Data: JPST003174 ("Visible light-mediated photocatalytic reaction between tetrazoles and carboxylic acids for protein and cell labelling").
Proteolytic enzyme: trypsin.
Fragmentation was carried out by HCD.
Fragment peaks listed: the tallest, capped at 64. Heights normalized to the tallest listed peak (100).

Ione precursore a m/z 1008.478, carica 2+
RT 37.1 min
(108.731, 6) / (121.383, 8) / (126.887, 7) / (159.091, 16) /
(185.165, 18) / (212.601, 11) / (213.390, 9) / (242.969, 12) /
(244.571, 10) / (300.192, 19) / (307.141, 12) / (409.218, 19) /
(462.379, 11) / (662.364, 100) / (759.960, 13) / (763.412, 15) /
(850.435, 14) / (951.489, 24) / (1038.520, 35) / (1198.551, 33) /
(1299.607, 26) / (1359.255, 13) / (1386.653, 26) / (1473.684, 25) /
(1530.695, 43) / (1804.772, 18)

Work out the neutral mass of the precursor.
2014.941 Da, obtained as 2 × (m/z − 1.00728).

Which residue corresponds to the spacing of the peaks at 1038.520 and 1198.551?
Taking the difference yields 160.031, in agreement with cysteine (C) with carbamidomethylation, residue mass 160.031.

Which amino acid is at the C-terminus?
Arginine, written R.

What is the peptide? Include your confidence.
IVSWGSSTC(cam)STSTPGVYAR
Posterior probability: 99%
Competing matches: n/a

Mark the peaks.
mz,ion
662.364,y6
1530.695,y15
1038.520,y10
1198.551,y11
1299.607,y12
1386.653,y13
1473.684,y14
951.489,y9
300.192,b3
409.218,y3
185.165,a2
159.091,Imm-W
763.412,y7
850.435,y8

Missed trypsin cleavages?
None present.

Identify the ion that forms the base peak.
The signal at m/z 662.364 corresponds to y6, namely the last 6 residues (PGVYAR), charge 1+.